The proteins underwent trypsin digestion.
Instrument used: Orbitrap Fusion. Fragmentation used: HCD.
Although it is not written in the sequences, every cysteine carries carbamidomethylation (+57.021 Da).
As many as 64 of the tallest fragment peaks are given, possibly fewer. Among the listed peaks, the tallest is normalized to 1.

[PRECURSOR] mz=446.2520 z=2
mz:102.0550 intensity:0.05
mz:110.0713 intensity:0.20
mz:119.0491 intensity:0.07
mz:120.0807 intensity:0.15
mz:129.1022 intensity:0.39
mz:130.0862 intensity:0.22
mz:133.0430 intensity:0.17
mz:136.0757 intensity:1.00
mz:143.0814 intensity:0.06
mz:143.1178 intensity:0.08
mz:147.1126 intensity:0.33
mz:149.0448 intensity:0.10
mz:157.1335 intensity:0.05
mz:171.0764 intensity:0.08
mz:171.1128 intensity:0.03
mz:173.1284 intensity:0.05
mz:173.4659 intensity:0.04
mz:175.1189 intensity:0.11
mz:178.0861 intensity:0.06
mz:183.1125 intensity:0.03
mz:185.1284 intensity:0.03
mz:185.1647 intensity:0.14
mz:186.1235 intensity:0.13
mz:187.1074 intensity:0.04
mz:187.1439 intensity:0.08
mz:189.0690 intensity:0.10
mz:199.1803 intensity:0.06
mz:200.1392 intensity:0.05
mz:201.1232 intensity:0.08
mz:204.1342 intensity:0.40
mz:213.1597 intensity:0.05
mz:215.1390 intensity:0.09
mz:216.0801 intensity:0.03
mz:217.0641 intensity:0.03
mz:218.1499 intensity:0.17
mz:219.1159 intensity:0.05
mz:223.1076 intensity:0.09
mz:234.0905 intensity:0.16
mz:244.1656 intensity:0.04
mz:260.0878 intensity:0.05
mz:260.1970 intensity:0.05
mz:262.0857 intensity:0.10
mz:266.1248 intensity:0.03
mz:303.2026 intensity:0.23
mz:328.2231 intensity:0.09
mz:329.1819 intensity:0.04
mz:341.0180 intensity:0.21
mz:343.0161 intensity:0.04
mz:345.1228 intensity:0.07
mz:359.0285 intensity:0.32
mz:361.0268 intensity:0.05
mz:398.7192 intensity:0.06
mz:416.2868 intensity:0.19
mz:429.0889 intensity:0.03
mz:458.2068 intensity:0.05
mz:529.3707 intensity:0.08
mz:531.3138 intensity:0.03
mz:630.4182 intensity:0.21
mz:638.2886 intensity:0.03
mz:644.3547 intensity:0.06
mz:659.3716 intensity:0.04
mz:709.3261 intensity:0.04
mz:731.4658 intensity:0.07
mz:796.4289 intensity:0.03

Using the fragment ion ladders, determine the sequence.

The precursor appears at m/z 446.2520 with charge 2+; its neutral mass is 890.489 Da.

Start at 19.018 (water plus a proton) and follow the y series from the C-terminus:
y1 147.1126: +128.0948 = K
y2 204.1342: +57.0216 = G
y3 303.2026: +99.0684 = V
y4 416.2868: +113.0842 = L/I
y5 529.3707: +113.0839 = L/I
y6 630.4182: +101.0475 = T
y7 731.4658: +101.0476 = T
MH+ minus the last y ion: 160.03 = C(+57.02)

CTTILVGK, calculated mass 890.490 Da, is the peptide that was matched. Note that the steps do not separate L from I.

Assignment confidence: secure, 99%
Fragment assignments:
204.13	y2
129.10	y1-18
147.11	y1
303.20	y3
130.09	y1-17
630.42	y6
416.29	y4
133.04	a1
234.09	a2
186.12	y2-18
262.09	b2
328.22	internal TIL
529.37	y5
345.12	b3-18
731.47	y7
458.21	b4-18
187.11	y2-17